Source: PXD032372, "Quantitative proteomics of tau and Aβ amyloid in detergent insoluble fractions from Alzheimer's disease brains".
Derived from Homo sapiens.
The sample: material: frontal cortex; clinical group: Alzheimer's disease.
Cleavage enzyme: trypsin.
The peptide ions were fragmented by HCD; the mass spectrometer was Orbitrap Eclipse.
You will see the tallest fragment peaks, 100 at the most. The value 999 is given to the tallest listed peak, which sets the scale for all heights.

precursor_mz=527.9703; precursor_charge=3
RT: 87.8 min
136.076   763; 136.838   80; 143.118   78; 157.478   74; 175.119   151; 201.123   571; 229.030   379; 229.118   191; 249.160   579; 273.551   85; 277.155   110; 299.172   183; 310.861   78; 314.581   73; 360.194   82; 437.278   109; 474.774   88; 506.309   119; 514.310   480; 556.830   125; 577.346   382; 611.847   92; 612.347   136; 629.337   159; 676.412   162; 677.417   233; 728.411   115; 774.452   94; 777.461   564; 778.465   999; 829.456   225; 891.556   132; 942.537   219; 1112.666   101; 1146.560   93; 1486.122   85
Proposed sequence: DLIQGLLTVDPNKR - 99%
Mods: none; Calculated mass: 1580.8886 Da; Precursor mass error: +0.3 ppm; Intensity explained: 32%; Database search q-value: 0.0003; Source protein: Ribosomal protein S6 kinase alpha-5 (RPS6KA5, O75582); Protein's organism: Homo sapiens; Precursor neutral mass: 1580.889 Da; Order not shown by the fragments: D1-L2, I3-Q4, G5-L6, P11-K13
Fragment matches: 175.12 y1 | 201.12 a2 | 229.12 b2 | 299.17 internal IQG | 514.31 y4 | 556.83 y10 2+ | 611.85 y11-H2O 2+ | 612.35 y11-NH3 2+ | 629.34 y5 | 728.41 y6 | 829.46 y7 | 942.54 y8
Looks chimeric with: YLTVAAIFR, 2+, precursor 527.31. Ions: 277.16 b2 | 506.31 y4 | 577.35 y5 | 676.41 y6 | 777.46 y7